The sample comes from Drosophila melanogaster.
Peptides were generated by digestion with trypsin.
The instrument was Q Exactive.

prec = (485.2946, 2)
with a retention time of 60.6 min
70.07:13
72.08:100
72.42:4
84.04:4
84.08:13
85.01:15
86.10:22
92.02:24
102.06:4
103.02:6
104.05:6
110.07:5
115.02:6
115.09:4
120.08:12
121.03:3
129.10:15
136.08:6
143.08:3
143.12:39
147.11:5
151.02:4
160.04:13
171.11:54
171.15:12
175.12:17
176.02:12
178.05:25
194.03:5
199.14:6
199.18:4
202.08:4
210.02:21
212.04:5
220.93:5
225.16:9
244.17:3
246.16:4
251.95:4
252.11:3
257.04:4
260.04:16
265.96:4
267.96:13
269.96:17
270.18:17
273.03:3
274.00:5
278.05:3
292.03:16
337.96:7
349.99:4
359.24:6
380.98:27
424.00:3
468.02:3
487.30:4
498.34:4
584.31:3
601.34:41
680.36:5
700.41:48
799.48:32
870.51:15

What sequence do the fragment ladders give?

The neutral mass is 968.575 Da for the 2+ precursor at m/z 485.2946.

The y ions, taken from the C-terminus, build up from water plus a proton (19.018):
y1 175.12: +156.10 = R
y2 246.16: +71.04 = A
y3 359.24: +113.08 = L/I
y4 487.30: +128.06 = Q
y5 601.34: +114.04 = N
y6 700.41: +99.07 = V
y7 799.48: +99.07 = V
y8 870.51: +71.03 = A
MH+ minus the last y ion: 99.07 = V

Series: b; read from: N-terminus; start: a proton (1.007):
b2 171.11: +170.10 = a gap, perhaps A + V, or G + L/I
b3 270.18: +99.07 = V

The match is VAVVNQLAR (calculated mass 968.577 Da). The mass differences alone cannot distinguish L from I.

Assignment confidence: 0.99
Annotation: 175.12 y1; 246.16 y2; 359.24 y3; 487.30 y4; 601.34 y5; 700.41 y6; 799.48 y7; 870.51 y8; 171.11 b2; 270.18 b3; 584.31 y5-NH3; 143.12 a2; 171.15 int. VV-CO; 199.14 int. VV; 72.08 Imm-V; 84.04 Imm-Q-NH3; 86.10 Imm-L/I